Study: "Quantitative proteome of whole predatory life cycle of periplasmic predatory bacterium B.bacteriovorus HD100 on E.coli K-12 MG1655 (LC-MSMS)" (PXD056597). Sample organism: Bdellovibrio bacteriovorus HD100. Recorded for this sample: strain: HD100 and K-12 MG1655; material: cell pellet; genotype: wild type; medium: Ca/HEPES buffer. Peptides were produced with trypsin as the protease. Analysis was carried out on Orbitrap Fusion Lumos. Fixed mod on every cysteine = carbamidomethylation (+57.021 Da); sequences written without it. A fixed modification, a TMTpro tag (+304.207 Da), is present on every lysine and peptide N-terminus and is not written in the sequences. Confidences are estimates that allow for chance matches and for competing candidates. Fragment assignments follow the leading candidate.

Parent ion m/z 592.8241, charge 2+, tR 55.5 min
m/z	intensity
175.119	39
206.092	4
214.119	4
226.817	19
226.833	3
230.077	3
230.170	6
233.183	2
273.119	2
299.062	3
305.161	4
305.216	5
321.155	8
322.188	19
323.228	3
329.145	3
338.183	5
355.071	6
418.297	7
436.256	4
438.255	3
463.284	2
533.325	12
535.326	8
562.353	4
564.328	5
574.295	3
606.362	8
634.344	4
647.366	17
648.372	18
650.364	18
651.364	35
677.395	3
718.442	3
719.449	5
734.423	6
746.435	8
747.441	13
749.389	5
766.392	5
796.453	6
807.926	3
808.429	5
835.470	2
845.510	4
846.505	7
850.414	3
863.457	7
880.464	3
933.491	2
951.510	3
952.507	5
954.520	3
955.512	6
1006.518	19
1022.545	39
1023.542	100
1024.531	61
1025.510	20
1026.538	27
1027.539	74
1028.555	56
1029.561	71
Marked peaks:
y1 +R: 175.119
y2 +F: 322.188
y7: 749.389
b1 +M: 436.256
b2 +V: 535.326
b3 +A: 606.362
b4 +A: 677.395
b5 +G: 734.423
b6 +E: 863.457
y2-NH3: 305.161
a6: 835.470
whole tag: 305.216
Peptide: MVAAGEFR
Assignment confidence: 90%
Elemental formula: C46[13C]7H86N12[15N]2O14S
Theoretical neutral mass: 1183.6344 Da
Mass error: -0.7 ppm
Backbone bonds with an ion: 7 of 7
Source protein: Transcriptional regulator (dctD, Q6MJ90)
Measured neutral mass: 1183.634 Da
Apparently also in the isolation window: LDNVVYR [z=2] - y2 338.183, b2 533.325, b3 647.366, y5 650.364, b4 746.435, b5 845.510